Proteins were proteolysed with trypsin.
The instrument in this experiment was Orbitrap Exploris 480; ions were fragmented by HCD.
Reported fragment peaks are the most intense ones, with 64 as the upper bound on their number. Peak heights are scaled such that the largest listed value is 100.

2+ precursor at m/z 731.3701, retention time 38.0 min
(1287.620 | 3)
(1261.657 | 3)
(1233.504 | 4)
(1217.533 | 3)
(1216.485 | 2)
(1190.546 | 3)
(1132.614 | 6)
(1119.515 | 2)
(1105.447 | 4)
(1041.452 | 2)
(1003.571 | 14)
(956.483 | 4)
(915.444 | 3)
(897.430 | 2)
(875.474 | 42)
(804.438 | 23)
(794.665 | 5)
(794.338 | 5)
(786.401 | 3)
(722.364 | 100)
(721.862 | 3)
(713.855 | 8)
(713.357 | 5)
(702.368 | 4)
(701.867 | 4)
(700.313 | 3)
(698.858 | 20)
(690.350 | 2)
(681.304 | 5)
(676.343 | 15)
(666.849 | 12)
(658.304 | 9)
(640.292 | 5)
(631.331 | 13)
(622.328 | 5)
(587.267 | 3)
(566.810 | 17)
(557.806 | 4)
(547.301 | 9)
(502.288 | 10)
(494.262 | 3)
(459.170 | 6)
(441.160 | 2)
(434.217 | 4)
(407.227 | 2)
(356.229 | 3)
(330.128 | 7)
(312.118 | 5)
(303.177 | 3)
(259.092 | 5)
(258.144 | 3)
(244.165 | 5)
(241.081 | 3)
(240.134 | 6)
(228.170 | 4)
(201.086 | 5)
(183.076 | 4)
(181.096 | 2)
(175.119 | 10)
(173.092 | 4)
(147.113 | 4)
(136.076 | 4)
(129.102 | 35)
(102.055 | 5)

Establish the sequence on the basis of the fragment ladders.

The precursor has m/z 731.3701 and charge 2+, which gives a neutral mass of 1460.726 Da.

From a start of water plus a proton (19.018), the y ions read from the C-terminal end:
y1 175.119: +156.101 = R
y2 303.177: +128.058 = Q
y3 434.217: +131.040 = M
y4 547.301: +113.084 = L/I
y5 676.343: +129.042 = E
y6 804.438: +128.095 = K
y7 875.474: +71.036 = A
y8 1003.571: +128.097 = K
y9 1132.614: +129.043 = E
y10 1261.657: +129.043 = E
Delta mass, final y ion to intact peptide (MH+): 200.08 = a gap that could be A + E

The b series goes from the N-terminus, and its starting value is a proton (1.007):
b2 201.086: +200.079 = a gap that could be A + E
b3 330.128: +129.042 = E
b4 459.170: +129.042 = E
b5 587.267: +128.097 = K
b6 658.304: +71.037 = A
b7 786.401: +128.097 = K
b8 915.444: +129.043 = E
b(n) 1287.620: +372.176 = tentatively W + W
From the final b ion to the full peptide (MH+, water subtracted): 156.10 = R

That gives [gap 200.079]EEKAKELMQR; these steps do not settle the rest. L = Leu or Ile.

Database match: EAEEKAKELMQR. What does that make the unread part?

200.079: EA, 200.080 by calculation
Its calculated mass is 1460.729 Da, and the precursor gives 1460.726.

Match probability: 99%
Annotation:
- 102.055: a1
- 173.092: a2
- 175.119: y1
- 183.076: b2-18
- 201.086: b2
- 240.134: EK-18 internal
- 241.081: EE-18 internal
- 258.144: EK internal
- 259.092: EE internal
- 303.177: y2
- 312.118: b3-18
- 330.128: b3
- 434.217: y3
- 441.160: b4-18
- 459.170: b4
- 502.288: y8^2
- 547.301: y4
- 557.806: y9-18^2
- 566.810: y9^2
- 587.267: b5
- 622.328: y10-18^2
- 631.331: y10^2
- 640.292: b6-18
- 658.304: b6
- 666.849: y11^2
- 676.343: y5
- 722.364: p-18^2
- 786.401: b7
- 804.438: y6
- 875.474: y7
- 897.430: b8-18
- 915.444: b8
- 1003.571: y8
- 1132.614: y9
- 1261.657: y10
- 1287.620: b11